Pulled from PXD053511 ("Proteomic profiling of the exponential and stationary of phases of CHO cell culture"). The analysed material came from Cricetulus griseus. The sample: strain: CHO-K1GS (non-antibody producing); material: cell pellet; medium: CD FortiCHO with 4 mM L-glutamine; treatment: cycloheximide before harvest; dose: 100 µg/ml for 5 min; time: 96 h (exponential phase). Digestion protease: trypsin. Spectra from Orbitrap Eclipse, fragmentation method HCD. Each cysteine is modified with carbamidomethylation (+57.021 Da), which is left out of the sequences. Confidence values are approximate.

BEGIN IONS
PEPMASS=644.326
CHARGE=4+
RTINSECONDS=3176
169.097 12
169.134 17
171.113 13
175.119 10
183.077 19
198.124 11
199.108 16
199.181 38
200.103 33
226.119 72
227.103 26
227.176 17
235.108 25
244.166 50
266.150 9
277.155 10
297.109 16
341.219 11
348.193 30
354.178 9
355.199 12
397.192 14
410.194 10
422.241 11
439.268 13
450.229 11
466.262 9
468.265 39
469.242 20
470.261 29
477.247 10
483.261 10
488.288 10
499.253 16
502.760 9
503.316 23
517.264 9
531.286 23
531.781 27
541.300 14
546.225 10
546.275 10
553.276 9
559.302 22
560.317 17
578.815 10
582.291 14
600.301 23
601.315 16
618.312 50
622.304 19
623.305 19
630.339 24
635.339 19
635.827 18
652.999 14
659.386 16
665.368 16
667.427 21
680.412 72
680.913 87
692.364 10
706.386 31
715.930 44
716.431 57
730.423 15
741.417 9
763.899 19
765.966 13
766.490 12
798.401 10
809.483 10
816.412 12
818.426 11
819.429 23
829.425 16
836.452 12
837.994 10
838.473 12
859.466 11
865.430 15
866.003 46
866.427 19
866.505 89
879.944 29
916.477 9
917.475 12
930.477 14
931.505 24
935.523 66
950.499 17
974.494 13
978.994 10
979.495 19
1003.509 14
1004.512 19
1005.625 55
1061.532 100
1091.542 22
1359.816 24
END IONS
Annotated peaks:
244.166 → y2
355.199 → y3-H2O
450.229 → b9-H2O^2
468.265 → y9^2
470.261 → y4
477.247 → PIHE internal
499.253 → b5-H2O
517.264 → b5
541.300 → y5
546.225 → PTTMD internal
553.276 → y15^3
600.301 → b6-H2O
601.315 → y11^2
618.312 → b6
652.999 → y18^3
706.386 → y13^2
741.417 → y7
763.899 → y14^2
798.401 → b8-H2O
816.412 → b8
829.425 → y15^2
838.473 → y8
879.944 → y16^2
935.523 → y9
978.994 → y18^2
979.495 → y18^2 iso1
Candidates, best first:
* KADTTTPTTMDPIHEPPSLAPEPK (near certain)
Modifications: none
Neutral mass: 2573.275 Da
Likely co-fragmented peptide: AQGGSVAPGSLPAAVAVRPPK, 3+, precursor 644.04. Ions: b2 200.103, y3 341.219, y6 667.427, y10 1005.625, y14 1359.816